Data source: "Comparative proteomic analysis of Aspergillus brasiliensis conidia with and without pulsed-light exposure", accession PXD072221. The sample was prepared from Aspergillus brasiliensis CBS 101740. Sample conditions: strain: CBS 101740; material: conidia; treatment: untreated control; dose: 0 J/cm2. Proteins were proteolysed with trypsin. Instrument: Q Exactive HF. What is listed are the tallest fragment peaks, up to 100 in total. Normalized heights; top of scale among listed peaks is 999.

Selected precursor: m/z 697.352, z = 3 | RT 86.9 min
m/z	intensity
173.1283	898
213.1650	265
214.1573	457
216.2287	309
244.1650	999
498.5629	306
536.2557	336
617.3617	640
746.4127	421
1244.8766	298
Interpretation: TVDYFSEIFEIEYPLPK
Reliability: 0.60
Runners-up: something else 0.40
Precursor neutral mass: 2089.034 Da
Peaks accounted for: a2 173.1283, y2 244.1650, y5 617.3617, y6 746.4127